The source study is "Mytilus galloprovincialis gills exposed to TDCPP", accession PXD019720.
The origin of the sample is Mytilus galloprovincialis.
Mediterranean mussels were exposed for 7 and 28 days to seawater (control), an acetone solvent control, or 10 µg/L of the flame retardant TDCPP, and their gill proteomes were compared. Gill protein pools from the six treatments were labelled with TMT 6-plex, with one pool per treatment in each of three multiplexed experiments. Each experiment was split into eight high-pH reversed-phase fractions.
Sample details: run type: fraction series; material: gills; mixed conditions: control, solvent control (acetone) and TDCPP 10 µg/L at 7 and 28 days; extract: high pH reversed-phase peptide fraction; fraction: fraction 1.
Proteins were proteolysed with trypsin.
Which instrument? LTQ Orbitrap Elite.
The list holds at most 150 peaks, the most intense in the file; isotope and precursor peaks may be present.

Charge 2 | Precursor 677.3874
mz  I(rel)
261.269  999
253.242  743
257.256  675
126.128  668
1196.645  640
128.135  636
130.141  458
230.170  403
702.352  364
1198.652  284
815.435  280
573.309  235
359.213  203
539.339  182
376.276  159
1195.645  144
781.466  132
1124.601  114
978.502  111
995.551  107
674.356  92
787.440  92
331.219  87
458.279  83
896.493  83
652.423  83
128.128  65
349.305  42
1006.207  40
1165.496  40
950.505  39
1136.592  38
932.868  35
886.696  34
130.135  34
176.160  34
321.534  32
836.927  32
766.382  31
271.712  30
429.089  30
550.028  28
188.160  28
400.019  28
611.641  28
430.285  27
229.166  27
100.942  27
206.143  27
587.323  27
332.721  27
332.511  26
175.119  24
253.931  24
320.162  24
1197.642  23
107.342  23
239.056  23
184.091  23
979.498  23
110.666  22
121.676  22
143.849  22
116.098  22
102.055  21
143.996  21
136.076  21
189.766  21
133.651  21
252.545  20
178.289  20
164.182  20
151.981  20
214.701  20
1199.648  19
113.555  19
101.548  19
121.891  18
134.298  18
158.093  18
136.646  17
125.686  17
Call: [+229.1629]-EVDELYK[+229.1629]
Certainty: 99%
Matched intensity: 48% | Bonds covered: 6 of 6 | Neutral mass: 1352.760 Da | Residues whose order the peaks leave open: none
Ions assigned:
y1 376.276
y2 539.339
y3 652.423
y4 781.466
y5 896.493
b1 359.213
b2 458.279
b3 573.309
b4 702.352
b5 815.435
b6 978.502
a1 331.219
a2 430.285
a4 674.356
a5 787.440
a6 950.505
immonium E 102.055
immonium Y 136.076
cleaved tag 230.170
tag reporter 126.128
tag reporter 128.128
tag reporter 128.135
tag reporter 130.135
tag reporter 130.141
b6 13C 979.498